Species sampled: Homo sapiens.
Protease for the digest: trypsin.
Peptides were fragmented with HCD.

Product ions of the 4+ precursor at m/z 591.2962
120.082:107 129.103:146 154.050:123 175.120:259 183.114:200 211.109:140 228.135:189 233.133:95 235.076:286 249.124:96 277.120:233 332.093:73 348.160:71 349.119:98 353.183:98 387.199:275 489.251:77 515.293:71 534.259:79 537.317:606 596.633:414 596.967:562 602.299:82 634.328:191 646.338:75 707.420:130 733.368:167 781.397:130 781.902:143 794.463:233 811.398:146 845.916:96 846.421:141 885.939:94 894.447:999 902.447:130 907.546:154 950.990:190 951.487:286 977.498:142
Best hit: LNSM[+15.9949]LPEGERLEPFSMKPDR
Conf.: 0.99
Other possibilities: none in contention
Chemical formula: C101H164N28O33S2
Error: +4.2 ppm
Intensity explained: 66%
From protein: BLOC-1-related complex subunit 5 (BORCS5, Q969J3)
Protein positions: 173-192
Organism: Homo sapiens
Residues whose order the peaks leave open: L1-N2, S3-M4, G8-E12, P13-F14, P18-D19
Peak assignments: 120.08 imm F; 175.12 y1; 211.11 b2-NH3; 228.14 b2; 235.08 SM[+15.9949] internal; 348.16 SM[+15.9949]L internal; 349.12 NSM[+15.9949] internal; 387.20 y3; 489.25 y8 2+; 515.29 y4; 596.63 y15 3+; 596.97 y15 3+ M+1; 634.33 y16 3+; 646.34 y5; 733.37 y6; 781.40 y13 2+; 781.90 y13 2+ M+1; 845.92 y14 2+; 846.42 y14 2+ M+1; 885.94 y15-NH3 2+; 894.45 y15 2+; 950.99 y16 2+; 951.49 y16 2+ M+1; 977.50 y8